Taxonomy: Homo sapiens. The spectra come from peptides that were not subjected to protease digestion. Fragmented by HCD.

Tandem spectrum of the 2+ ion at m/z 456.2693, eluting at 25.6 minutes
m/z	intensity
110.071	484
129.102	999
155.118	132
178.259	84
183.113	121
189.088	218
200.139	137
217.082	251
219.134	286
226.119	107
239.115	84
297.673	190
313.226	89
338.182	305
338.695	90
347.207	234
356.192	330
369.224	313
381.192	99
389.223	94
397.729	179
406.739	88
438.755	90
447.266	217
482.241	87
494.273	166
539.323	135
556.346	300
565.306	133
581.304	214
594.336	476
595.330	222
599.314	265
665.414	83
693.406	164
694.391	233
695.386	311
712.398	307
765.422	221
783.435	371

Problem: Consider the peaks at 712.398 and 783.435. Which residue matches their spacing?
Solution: The two peaks differ by 71.037; this matches alanine (A), residue mass 71.037.

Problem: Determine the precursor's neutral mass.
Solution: A neutral mass of 910.524 Da follows from (m/z − 1.00728) × 2.

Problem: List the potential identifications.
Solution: KAISGVHTV
Confidence: firm

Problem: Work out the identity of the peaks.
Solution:
219.134 y2
356.192 y3
599.314 y6
712.398 y7
783.435 y8
200.139 b2
313.226 b3
556.346 b6
693.406 b7
347.207 b7^2+
397.729 b8^2+
338.182 y3-H2O
494.273 y5-H2O
581.304 y6-H2O
694.391 y7-H2O
765.422 y8-H2O
183.113 b2-NH3
539.323 b6-NH3
338.695 b7-NH3^2+
447.266 precursor-H2O^2+
239.115 internal-HT
110.071 imm(H)

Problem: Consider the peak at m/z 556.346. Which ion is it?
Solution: Ion b6 is the peak at m/z 556.346: the first 6 residues (KAISGV), charge 1+.

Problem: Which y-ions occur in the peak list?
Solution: y2, y3, y6, y7 and y8.

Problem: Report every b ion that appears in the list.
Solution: b2, b3, b6, b7 and b8.